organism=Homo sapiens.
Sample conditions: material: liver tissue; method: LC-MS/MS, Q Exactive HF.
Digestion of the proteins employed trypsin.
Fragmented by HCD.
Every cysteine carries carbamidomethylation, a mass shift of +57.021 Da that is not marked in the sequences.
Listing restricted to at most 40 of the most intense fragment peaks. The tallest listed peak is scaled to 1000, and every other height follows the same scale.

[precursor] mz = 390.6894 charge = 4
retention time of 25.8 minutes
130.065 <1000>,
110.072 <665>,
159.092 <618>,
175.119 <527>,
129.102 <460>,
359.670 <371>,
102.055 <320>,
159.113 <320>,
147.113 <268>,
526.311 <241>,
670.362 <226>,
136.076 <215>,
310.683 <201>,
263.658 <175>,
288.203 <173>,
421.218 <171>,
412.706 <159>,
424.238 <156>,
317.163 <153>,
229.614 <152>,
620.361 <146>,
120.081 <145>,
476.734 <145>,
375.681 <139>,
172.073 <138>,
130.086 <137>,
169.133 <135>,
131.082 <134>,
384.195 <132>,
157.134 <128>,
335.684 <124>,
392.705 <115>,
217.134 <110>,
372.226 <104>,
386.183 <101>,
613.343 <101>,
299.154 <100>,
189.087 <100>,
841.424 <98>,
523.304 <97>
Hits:
1. KGMWSEGNGSHTIR (prob. 99%)
Molecular formula: C65H102N22O21S
Matched intensity: 51%
Bonds covered: 8 of 13
Protein match: Staphylococcal nuclease domain-containing protein 1 (SND1, Q7KZF4)
Residues: 161-174
Observed mass: 1558.728 Da
Stretches of unproven order: K1-M3, W4-E6, H11-T12
Assignments: 110.07: Imm-H, 159.09: Imm-W, 175.12: y1, 102.06: Imm-E, 526.31: y4, 670.36: y6, 263.66: y4²⁺, 288.20: y2, 421.22: y8²⁺, 412.71: y8-NH3²⁺, 317.16: b3, 476.73: y9-H2O²⁺, 172.07: int GN, 384.20: y7-NH3²⁺, 335.68: y6²⁺, 392.71: y7²⁺, 372.23: y3-NH3, 386.18: prec-H2O⁴⁺, 613.34: y5, 299.15: b3-H2O, 841.42: y8